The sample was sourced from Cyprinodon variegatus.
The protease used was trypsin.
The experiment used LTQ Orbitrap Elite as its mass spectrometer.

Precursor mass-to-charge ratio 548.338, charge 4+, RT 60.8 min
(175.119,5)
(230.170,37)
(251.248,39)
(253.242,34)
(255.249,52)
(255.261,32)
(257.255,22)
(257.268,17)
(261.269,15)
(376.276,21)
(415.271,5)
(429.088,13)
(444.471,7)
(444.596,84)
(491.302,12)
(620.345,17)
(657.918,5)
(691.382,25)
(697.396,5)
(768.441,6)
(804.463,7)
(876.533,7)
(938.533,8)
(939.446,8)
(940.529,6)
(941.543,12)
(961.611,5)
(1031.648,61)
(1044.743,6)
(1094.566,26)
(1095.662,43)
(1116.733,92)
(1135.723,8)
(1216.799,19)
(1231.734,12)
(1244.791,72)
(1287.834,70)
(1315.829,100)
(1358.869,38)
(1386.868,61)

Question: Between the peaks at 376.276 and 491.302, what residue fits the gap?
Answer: The difference is 115.026, which corresponds to aspartate (D), residue mass 115.027.

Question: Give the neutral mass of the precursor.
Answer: Take the m/z, subtract 1.00728, multiply what remains by 4, and you get 2189.323 Da.

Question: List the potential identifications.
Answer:
1. [TMT6plex]-K[TMT6plex]K[TMT6plex]GDQAAIAEDK[TMT6plex], probability 99%

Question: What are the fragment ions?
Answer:
- 230.170: tag ion
- 376.276: y1
- 491.302: y2
- 620.345: y3
- 691.382: y4
- 804.463: y5
- 1095.662: precursor 2+
- 1116.733: b4
- 1216.799: a5
- 1244.791: b5
- 1287.834: a6
- 1315.829: b6
- 1358.869: a7
- 1386.868: b7

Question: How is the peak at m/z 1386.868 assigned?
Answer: That's b7 at m/z 1386.868, in other words the first 7 residues (KKGDQAA), charge 1+.

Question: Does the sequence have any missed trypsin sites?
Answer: 2: after K1 and K2.

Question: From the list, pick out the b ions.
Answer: b4, b5, b6 and b7.